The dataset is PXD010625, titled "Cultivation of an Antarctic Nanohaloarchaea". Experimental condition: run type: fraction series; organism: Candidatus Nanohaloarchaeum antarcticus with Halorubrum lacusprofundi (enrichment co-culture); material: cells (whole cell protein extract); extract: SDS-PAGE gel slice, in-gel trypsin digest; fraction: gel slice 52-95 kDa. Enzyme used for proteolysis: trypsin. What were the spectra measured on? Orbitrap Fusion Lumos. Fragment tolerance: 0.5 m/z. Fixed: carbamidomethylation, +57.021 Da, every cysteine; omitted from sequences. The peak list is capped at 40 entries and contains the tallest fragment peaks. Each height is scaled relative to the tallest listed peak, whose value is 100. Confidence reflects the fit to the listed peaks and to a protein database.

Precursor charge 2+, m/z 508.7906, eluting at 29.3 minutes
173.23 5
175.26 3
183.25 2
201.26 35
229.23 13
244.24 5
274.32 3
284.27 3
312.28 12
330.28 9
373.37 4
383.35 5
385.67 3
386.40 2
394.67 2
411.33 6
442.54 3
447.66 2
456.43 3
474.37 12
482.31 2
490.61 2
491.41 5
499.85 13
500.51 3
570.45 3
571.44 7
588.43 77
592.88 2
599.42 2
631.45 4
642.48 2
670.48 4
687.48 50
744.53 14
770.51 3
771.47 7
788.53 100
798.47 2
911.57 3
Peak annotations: [(175.26, "y1"), (274.32, "y2"), (373.37, "y3"), (474.37, "y4"), (588.43, "y5"), (687.48, "y6"), (788.53, "y7"), (229.23, "b2"), (330.28, "b3"), (456.43, "y4-H2O"), (570.45, "y5-H2O"), (571.44, "y5-NH3"), (670.48, "y6-NH3"), (770.51, "y7-H2O"), (771.47, "y7-NH3"), (312.28, "b3-H2O"), (411.33, "b4-H2O"), (201.26, "a2"), (499.85, "precursor-H2O(2+)")]
Candidates, best first:
  DLTVNTVVR (firm, 99%)
Modifications: none
Precursor mass error: +0.4 ppm
Intensity explained: 83%
Cleavages seen: 7 of 8
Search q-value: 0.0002
Precursor neutral mass: 1015.567 Da
Residues whose order the peaks leave open: D1-L2